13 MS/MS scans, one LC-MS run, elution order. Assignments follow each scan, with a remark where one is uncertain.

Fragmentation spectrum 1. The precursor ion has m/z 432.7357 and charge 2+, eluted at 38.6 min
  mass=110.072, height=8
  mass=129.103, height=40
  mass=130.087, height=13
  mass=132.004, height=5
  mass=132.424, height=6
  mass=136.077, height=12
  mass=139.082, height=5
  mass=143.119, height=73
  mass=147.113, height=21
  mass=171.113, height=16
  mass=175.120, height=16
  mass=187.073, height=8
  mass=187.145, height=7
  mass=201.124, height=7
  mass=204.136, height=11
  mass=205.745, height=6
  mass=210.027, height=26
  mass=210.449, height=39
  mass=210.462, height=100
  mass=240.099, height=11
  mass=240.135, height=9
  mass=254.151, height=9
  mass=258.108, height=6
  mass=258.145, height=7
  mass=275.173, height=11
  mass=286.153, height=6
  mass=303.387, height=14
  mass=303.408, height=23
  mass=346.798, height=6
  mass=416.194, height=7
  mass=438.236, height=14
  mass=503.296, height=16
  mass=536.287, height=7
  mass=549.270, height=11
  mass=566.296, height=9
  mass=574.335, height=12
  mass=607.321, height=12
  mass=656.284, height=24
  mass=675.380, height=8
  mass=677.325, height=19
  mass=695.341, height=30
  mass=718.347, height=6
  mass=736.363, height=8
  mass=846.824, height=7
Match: KEAFQNK
Chance of being right: 80%
Alternative assignments: something else 20%
Explained peaks: y1-H2O (129.10), y1 (147.11), y1-NH3 (130.09), y5 (607.32), b2-H2O (240.14), y6 (736.36), b2 (258.15), y4 (536.29), b6 (718.35)

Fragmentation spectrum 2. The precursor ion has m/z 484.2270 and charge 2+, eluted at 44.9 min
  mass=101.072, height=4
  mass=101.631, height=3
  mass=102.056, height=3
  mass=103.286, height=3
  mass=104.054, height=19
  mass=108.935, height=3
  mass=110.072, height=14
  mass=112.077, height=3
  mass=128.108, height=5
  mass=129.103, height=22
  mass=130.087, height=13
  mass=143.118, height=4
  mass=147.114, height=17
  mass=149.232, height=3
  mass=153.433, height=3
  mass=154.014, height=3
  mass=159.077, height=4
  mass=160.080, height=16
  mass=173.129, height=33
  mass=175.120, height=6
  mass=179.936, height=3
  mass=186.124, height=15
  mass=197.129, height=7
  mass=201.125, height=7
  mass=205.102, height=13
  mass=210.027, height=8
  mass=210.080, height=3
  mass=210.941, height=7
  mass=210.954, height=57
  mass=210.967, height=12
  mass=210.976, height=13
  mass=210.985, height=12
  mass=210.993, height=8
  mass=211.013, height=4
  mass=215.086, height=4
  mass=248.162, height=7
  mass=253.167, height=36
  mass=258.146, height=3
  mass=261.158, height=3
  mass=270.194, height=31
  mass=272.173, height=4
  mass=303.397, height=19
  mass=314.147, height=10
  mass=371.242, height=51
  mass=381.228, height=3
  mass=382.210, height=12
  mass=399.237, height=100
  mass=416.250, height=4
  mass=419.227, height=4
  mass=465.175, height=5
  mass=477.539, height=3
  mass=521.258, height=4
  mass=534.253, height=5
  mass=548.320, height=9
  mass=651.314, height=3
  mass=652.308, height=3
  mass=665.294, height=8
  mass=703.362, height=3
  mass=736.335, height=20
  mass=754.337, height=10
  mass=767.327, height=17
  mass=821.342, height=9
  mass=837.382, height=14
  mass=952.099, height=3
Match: TVDMASDTK
Chance of being right: 80%
Alternative assignments: something else 20%
Explained peaks: a2 (173.13), y1-H2O (129.10), imm(M) (104.05), y1 (147.11), y7 (767.33), y1-NH3 (130.09), b8 (821.34), y2 (248.16), b2 (201.13), y5 (521.26), y6 (652.31)

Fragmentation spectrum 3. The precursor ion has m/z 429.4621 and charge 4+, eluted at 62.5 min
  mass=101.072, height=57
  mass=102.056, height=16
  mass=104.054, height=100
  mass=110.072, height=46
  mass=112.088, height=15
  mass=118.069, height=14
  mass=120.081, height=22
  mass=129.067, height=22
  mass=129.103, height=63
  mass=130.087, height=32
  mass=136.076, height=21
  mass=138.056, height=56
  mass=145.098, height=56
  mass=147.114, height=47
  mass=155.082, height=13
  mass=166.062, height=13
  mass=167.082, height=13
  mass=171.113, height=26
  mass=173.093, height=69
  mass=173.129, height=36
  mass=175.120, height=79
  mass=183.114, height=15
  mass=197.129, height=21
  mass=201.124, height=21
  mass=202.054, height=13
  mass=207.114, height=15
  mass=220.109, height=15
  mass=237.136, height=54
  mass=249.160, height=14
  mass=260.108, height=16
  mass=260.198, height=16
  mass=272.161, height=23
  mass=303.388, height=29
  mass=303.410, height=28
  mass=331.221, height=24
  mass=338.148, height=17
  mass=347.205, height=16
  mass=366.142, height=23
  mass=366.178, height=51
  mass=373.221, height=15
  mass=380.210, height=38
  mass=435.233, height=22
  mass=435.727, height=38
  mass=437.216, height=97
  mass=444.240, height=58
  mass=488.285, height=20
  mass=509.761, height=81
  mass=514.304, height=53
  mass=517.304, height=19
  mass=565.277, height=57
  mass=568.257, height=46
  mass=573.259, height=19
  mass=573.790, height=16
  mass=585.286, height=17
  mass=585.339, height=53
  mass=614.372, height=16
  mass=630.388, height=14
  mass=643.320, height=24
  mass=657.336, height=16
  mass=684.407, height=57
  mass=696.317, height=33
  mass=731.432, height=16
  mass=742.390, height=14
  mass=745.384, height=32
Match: VHEAMQMQVEAERR picked at isotope +1
Chance of being right: 99%
Mods: none
Monoisotopic mass: 1712.8087 Da
Source protein: SD03319p (Stoml2, Q8T3K9)
Explained peaks: imm(M) (104.05), b4 (437.22), y8++ (509.76), y1 (175.12), y7++ (444.24), imm(Q) (101.07), y9-NH3++ (565.28), b2 (237.14), b3 (366.18), b5 (568.26), imm(H) (110.07), y6++ (380.21), y7-NH3++ (435.73), b6 (696.32), y5-NH3 (643.32), y2 (331.22), y7-H2O++ (435.23), internal HEA (338.15), y9++ (573.79), imm(E) (102.06), internal MQ (260.11), imm(R-NH3) (112.09), y6-NH3 (742.39)

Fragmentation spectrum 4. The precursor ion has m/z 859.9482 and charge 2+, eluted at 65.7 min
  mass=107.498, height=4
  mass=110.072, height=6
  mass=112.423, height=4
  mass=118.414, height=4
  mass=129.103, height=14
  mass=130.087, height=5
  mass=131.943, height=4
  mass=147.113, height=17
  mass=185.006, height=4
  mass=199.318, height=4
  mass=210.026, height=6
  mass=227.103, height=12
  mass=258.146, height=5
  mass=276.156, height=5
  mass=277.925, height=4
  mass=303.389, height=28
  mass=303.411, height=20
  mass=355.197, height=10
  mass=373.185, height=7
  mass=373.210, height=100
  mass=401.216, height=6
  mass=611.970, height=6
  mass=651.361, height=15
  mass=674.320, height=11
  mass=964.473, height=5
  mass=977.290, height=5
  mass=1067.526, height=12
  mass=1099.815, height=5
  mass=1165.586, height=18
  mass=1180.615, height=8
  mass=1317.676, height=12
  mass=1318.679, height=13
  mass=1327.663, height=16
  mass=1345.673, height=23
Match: KSNAHLTYSETLPEK picked at isotope +1
Chance of being right: 90%
Mods: none
Monoisotopic mass: 1716.8683 Da
Source protein: Sphingosine-1-phosphate lyase (Sply, Q9V7Y2)
Explained peaks: y3 (373.21), b12 (1345.67), y1 (147.11), b12-H2O (1327.66), b6 (651.36), y1-H2O (129.10), y11 iso1 (1318.68), internal PE (227.10), y9 (1067.53), y11 (1317.68), y3-H2O (355.20), y10 (1180.62), imm(H) (110.07), b4 (401.22), y2-H2O (258.15), y2 (276.16), y1-NH3 (130.09)

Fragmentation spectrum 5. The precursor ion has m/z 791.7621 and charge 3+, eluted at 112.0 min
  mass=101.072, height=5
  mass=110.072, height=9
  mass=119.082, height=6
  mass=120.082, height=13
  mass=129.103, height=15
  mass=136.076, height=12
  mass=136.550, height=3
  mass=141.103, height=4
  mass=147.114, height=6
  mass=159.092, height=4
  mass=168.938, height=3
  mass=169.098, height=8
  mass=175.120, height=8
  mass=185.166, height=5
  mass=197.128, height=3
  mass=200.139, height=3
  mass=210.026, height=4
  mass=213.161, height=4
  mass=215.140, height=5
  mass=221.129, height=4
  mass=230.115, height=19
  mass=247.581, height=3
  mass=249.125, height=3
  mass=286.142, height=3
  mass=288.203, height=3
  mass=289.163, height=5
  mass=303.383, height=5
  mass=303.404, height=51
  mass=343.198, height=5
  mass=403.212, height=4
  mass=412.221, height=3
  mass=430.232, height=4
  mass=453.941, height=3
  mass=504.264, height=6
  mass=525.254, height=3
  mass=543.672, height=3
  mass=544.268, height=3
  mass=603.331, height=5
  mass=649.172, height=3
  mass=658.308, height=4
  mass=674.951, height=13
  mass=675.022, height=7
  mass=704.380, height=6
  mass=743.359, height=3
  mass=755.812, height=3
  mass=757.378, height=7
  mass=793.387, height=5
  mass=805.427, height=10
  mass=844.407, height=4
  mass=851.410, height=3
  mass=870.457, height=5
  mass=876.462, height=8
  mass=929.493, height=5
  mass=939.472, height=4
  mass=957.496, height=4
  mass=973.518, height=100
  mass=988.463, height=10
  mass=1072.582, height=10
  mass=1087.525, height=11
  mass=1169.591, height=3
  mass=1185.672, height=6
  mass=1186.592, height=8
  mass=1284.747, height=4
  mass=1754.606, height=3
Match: TQLSPSETSGVVLVPATTVTPMR picked at isotope +2
Chance of being right: 99%
Mods: none
Monoisotopic mass: 2370.2465 Da
Source protein: Mitochondrial coenzyme A transporter SLC25A42 (DPCoAC, Q9VDL7)
Explained peaks: y9 (973.52), b2 (230.12), b11 (1087.53), y7 (805.43), b10 (988.46), y10 (1072.58), internal PA (169.10), b12 (1186.59), y1 (175.12), y8 (876.46), y4 (504.26), y11 (1185.67), y6 (704.38), b3 (343.20), y5 (603.33), imm(Q) (101.07), internal VL-CO (185.17), internal PA-CO (141.10), internal VL (213.16), y12 (1284.75), y3 (403.21), b8 (844.41), b4 (430.23), b4-H2O (412.22), b7 (743.36), internal VP (197.13)

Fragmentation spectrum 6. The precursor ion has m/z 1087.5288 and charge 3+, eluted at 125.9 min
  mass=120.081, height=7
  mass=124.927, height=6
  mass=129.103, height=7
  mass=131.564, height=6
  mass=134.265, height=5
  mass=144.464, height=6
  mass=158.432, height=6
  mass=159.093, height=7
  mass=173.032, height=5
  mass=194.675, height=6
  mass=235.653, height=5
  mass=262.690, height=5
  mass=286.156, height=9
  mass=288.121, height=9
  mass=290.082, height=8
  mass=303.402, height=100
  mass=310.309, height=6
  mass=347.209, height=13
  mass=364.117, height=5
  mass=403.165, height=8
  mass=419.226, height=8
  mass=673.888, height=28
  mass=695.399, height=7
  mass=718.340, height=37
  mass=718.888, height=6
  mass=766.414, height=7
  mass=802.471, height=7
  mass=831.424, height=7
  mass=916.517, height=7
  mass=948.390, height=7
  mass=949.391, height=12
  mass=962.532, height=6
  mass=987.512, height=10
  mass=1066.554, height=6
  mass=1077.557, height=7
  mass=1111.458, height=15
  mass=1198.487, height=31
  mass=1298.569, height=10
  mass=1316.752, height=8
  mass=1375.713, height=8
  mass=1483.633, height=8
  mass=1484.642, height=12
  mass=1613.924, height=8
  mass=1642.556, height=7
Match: FGGIAYRPVDGQITEGIWVSYDDPDSASNK picked at isotope +3
Chance of being right: 60%
Alternative assignments: something else 40%
Explained peaks: y7 (718.34), y11 (1198.49), y10 (1111.46), y9 iso1 (949.39), y13 iso1 (1484.64), internal TEG (288.12), y13 (1483.63), y4 (419.23), y1-H2O (129.10), imm(F) (120.08), b16++ (831.42), y9 (948.39), imm(W) (159.09)

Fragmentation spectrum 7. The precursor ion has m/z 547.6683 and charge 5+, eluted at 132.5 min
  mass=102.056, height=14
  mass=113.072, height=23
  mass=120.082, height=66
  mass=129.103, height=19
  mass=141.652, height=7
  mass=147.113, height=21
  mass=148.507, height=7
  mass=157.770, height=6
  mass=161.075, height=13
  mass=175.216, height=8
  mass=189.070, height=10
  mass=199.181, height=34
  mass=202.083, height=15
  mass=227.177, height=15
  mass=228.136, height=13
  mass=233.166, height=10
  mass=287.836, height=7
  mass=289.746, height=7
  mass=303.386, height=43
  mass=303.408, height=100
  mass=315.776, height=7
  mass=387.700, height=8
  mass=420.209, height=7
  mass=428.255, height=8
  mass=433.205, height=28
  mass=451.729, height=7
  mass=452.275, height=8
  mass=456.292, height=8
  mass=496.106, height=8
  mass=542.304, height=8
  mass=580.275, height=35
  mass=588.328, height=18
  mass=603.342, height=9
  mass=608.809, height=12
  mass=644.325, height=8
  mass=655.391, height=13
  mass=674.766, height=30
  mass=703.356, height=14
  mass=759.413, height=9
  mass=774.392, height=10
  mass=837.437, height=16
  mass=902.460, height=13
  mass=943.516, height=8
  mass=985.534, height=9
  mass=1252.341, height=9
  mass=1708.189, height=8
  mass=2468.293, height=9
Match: LLC[+57.0215]N[+0.9840]GDKWESEIASNLQADHLYR picked at isotope +1
Chance of being right: 90%
Mods: carbamidomethylation on C3 and deamidation on N4
Monoisotopic mass: 2732.2864 Da
Source protein: NADH dehydrogenase (ubiquinone) 23 kDa subunit (ND-23, Q9VF27)
Explained peaks: a2 (199.18), y4 (588.33), b2 (227.18), imm(E) (102.06), y5 (703.36), y7 (902.46), y10++ (608.81), y6 (774.39), y11++ (644.33), y6++ (387.70), y7++ (451.73)

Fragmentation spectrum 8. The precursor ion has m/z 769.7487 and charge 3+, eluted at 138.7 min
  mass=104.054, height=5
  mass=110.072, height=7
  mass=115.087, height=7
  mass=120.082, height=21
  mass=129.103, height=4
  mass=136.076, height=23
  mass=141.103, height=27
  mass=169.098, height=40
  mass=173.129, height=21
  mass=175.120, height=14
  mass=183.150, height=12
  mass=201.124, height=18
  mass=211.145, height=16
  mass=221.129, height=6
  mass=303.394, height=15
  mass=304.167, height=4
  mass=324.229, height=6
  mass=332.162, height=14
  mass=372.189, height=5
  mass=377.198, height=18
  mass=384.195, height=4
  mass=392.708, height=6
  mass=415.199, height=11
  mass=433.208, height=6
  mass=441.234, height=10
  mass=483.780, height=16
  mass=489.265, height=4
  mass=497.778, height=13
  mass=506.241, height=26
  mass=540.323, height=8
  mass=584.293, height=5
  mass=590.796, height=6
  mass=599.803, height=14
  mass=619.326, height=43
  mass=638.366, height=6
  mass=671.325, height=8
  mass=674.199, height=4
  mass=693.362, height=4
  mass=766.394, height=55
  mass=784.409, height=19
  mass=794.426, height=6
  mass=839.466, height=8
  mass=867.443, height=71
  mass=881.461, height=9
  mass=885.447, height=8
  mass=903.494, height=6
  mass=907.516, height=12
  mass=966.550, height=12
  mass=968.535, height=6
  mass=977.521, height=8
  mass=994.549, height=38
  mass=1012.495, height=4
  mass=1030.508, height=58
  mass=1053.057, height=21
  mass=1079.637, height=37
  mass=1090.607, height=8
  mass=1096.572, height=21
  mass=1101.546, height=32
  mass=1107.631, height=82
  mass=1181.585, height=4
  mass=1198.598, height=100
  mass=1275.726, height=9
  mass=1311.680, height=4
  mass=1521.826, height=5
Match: LSGNQQRPLLPAYTFLEAMR picked at isotope +2
Chance of being right: 99%
Mods: none
Monoisotopic mass: 2304.2049 Da
Source protein: GH19483p (Dmel\CG9581, Q9W5W7)
Explained peaks: y10 (1198.60), b10 (1107.63), y7 (867.44), y8 (1030.51), y6 (766.39), y5 (619.33), internal PA (169.10), b9 (994.55), a10 (1079.64), y9 (1101.55), internal PA-CO (141.10), y4 (506.24), imm(Y) (136.08), a2 (173.13), imm(F) (120.08), y18++ (1053.06), y19++ (1096.57), b7 (784.41), y3 (377.20), b2 (201.12), internal PL (211.15), internal PAY (332.16), y10++ (599.80), y1 (175.12), b9++ (497.78), a9 (966.55), internal PL-CO (183.15), b8++ (441.23), b8 (881.46), b12 (1275.73), b10-NH3 (1090.61), b9-NH3 (977.52), y14++ (839.47), internal PLL (324.23), y15++ (903.49), internal PAYT (433.21), b12++ (638.37), b7++ (392.71), y10-H2O++ (590.80), b4 (372.19), y13 (1521.83), imm(M) (104.05), b9-NH3++ (489.27), b7-NH3++ (384.20), y11 (1311.68), internal PAYTFL (693.36), y8-H2O (1012.50)

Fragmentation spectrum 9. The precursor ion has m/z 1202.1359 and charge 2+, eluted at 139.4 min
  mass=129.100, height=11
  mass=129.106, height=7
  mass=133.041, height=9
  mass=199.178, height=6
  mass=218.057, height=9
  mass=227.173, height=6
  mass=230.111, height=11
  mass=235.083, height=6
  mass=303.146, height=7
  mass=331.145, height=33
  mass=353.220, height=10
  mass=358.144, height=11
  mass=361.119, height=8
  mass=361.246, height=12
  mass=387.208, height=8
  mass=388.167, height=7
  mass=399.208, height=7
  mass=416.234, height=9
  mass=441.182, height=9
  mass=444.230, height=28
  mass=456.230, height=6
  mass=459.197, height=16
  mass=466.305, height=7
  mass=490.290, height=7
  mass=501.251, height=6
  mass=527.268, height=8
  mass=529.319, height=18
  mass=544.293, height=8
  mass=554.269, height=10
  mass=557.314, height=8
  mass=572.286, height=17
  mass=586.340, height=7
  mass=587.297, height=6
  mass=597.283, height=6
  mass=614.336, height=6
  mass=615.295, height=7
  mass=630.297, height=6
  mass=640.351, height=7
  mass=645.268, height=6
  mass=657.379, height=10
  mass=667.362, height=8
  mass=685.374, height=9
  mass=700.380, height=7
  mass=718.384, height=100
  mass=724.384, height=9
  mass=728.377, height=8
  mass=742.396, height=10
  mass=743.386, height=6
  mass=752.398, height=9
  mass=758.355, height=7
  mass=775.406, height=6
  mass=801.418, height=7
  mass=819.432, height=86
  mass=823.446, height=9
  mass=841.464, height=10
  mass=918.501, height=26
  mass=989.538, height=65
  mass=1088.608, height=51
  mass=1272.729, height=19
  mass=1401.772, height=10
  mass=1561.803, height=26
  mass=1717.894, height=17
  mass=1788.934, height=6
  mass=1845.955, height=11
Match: LLC[+57.0215]GLGAGVC[+57.0215]EAIVAVTPMETIK picked at isotope +1
Chance of being right: 99%
Mods: carbamidomethylation on C3 and carbamidomethylation on C10
Monoisotopic mass: 2401.2419 Da
Source protein: Citrate transport protein (sea, Q7KSQ0)
Explained peaks: y6 (718.38), y7 (819.43), y9 (989.54), y10 (1088.61), internal LC[+57.0215]G (331.15), b4 (444.23), y14 (1561.80), y8 (918.50), y12 (1272.73), a5 (529.32), y16 (1717.89), y3 (361.25), y18 (1845.96), internal PME (358.14), y13 (1401.77), b8 (742.40), b9 (841.46), a7 (657.38), a4 (416.23), b8-H2O (724.38), b7 (685.37), b9-H2O (823.45), internal C[+57.0215]EA (361.12), b5 (557.31), b3 (387.21), b7-H2O (667.36), y4 (490.29), y7-H2O (801.42), a6 (586.34), y6-H2O (700.38), internal C[+57.0215]GLG (388.17), b6 (614.34), y17 (1788.93)

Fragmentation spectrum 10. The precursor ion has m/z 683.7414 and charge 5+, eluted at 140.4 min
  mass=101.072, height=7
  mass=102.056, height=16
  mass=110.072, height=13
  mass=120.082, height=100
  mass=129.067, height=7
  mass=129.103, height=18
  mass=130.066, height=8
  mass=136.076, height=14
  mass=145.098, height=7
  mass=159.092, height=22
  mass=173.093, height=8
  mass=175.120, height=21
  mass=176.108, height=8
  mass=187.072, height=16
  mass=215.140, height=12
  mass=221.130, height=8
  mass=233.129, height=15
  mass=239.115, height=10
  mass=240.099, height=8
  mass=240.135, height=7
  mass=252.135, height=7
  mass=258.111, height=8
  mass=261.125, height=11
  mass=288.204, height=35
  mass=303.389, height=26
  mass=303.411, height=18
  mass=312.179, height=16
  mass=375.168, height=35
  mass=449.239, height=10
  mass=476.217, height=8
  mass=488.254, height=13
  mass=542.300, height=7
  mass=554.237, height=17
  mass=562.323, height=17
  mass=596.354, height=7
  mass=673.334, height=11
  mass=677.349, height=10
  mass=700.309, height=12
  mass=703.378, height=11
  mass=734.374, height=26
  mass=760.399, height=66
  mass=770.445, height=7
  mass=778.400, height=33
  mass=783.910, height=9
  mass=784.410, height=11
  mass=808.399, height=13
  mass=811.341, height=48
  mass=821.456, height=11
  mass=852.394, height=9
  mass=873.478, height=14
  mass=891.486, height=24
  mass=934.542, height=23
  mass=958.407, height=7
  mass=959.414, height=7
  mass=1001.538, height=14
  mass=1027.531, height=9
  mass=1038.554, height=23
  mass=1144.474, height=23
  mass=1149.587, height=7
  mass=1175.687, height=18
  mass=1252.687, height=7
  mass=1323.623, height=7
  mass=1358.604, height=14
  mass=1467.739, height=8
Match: HTWEEQFGEITPYNLVTAEQFLTDLHHR picked at isotope +3
Chance of being right: 99%
Mods: none
Monoisotopic mass: 3410.6320 Da
Source protein: Sarcoplasmic calcium-binding protein, isoform C (CBP, M9PHB8)
Explained peaks: imm(F) (120.08), b6 (811.34), internal PYN (375.17), y6 (778.40), y12++ (734.37), y7 (891.49), b9 (1144.47), y8 (1038.55), imm(W) (159.09), y1 (175.12), y4 (562.32), b4 (554.24), imm(E) (102.06), y2 (312.18), internal GE (187.07), internal PY-CO (233.13), y7-H2O (873.48), b11 (1358.60), imm(Y) (136.08), imm(H) (110.07), internal PYNL (488.25), internal IT (215.14), internal PY (261.13), y13++ iso1 (784.41), b2 (239.12), y3 (449.24), y5 (677.35), y13++ (783.91), y17++ (1027.53), internal EQ-H2O (240.10), internal TPYN (476.22), internal TA (173.09), internal EQ (258.11), y12 (1467.74), y9-NH3 (1149.59), imm(Q) (101.07), b7 iso1 (959.41), internal TA-CO (145.10), b7 (958.41)

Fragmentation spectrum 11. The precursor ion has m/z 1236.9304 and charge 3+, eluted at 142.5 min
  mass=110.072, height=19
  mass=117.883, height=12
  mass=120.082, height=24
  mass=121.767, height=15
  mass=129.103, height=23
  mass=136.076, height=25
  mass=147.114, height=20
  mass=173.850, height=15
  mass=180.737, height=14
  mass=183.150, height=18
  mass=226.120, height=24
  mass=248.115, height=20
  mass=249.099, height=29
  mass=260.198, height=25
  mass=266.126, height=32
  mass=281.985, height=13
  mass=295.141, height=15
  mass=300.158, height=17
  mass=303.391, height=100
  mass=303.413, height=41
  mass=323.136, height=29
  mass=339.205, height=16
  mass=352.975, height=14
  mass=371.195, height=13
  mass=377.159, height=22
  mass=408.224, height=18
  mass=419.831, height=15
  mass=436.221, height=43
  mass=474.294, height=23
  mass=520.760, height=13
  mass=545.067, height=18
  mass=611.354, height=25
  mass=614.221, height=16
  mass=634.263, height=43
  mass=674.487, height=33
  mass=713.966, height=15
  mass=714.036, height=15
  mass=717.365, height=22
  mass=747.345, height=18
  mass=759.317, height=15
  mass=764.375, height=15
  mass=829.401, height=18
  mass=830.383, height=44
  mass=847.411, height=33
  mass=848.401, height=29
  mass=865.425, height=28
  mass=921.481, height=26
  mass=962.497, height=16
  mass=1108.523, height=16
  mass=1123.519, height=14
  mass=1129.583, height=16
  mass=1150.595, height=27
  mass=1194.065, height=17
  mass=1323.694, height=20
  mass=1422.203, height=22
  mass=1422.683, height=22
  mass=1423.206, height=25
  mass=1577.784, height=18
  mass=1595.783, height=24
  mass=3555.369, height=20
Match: QHQEQLTPAGLAFYQTN[+0.9840]WDESLTQFYHDVLK
Chance of being right: 60%
Alternative assignments: QHQEQLTPAGLAFYQ[+0.9840]TNWDESLTQFYHDVLK 20%; QHQEQLTPAGLAFYQTNWDESLTQFYHDVLK picked at isotope +1 5%; something else 15%
Source protein: Large ribosomal subunit protein mL38 (mRpL38, Q9VY48)
Explained peaks (top candidate): b5-NH3 (634.26), b7-H2O (847.41), b2 (266.13), b7-NH3 (848.40), b2-NH3 (249.10), b7 (865.43), y9 (1150.60), y7 (921.48), y2 (260.20), imm(Y) (136.08), y5 (611.35), internal PAG (226.12), imm(F) (120.08), y4 (474.29), y1-H2O (129.10), y24++ (1422.68), b3-NH3 (377.16), b2-H2O (248.12), y1 (147.11), imm(H) (110.07), b6-NH3 (747.35), internal PAGL (339.21), b6 (764.38), internal EQL (371.20)

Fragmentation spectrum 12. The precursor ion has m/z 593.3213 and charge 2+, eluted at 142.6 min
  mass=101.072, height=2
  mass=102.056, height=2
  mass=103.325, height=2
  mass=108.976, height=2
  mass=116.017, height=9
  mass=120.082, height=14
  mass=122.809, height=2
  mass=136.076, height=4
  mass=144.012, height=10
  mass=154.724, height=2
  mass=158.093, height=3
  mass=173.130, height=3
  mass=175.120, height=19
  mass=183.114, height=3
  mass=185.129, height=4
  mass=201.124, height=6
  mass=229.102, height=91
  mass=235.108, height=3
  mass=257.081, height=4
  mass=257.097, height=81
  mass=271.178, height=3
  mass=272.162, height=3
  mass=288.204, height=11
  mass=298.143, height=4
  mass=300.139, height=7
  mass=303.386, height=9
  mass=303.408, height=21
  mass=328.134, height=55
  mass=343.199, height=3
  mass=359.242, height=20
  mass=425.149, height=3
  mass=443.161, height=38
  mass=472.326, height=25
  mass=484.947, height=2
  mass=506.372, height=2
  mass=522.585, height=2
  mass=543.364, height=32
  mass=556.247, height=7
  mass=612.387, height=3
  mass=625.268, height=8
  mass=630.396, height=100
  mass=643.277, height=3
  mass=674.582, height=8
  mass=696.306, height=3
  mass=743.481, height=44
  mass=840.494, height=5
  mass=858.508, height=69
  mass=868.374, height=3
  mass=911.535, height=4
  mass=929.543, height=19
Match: C[+39.9949]IADLSALALR
Chance of being right: 75%
Alternative assignments: something else 25%
Explained peaks: y6 (630.40), a2 (229.10), b2 (257.10), y8 (858.51), b3 (328.13), y7 (743.48), b4 (443.16), y5 (543.36), y4 (472.33), y3 (359.24), y9 (929.54), y1 (175.12), y2 (288.20), a1 (116.02), b6-H2O (625.27), a3 (300.14), b5 (556.25), internal LS (201.12), y8-H2O (840.49), internal IA (185.13), y9-H2O (911.54), b7-H2O (696.31), y2-NH3 (271.18), internal LS-H2O (183.11), y1-NH3 (158.09), y6-H2O (612.39), internal SALA (343.20), internal LSA (272.16), b4-H2O (425.15), b6 (643.28), internal LS-CO (173.13)

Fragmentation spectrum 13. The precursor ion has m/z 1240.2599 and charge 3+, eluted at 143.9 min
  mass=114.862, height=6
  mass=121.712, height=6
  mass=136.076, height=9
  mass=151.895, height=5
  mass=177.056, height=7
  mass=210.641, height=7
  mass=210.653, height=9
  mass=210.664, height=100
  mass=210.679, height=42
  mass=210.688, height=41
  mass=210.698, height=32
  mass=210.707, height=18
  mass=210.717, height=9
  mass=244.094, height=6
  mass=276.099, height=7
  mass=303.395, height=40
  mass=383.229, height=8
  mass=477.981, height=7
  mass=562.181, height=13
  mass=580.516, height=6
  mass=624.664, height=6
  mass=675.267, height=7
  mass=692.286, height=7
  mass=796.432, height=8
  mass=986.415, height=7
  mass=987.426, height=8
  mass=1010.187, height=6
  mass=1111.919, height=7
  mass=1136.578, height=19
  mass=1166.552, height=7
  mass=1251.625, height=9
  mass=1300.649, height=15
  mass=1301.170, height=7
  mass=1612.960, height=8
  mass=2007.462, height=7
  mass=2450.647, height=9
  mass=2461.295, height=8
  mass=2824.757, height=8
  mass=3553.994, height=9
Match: QDYGDIFFMPGIMGNPPFLSTHNPQDFEVVFR picked at isotope +3
Chance of being right: 50%
Alternative assignments: QDYGDIFFMPGIMGNPPFLSTHN[+0.9840]PQDFEVVFR picked at isotope +2 5%; something else 45%
Explained peaks (top candidate): y9 (1136.58), b5-NH3 (562.18), y22++ (1251.63), imm(Y) (136.08), y6 (796.43), b8 iso1 (987.43), b8 (986.42), y20++ (1166.55), b6 (692.29), b6-NH3 (675.27), b2 (244.09)

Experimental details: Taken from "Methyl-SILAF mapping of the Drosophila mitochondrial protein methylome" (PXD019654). Sample organism: Drosophila melanogaster. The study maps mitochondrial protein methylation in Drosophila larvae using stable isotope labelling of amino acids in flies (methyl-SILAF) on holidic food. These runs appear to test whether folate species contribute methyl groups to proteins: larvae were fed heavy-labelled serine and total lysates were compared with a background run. Protease: trypsin. Fragmentation | HCD.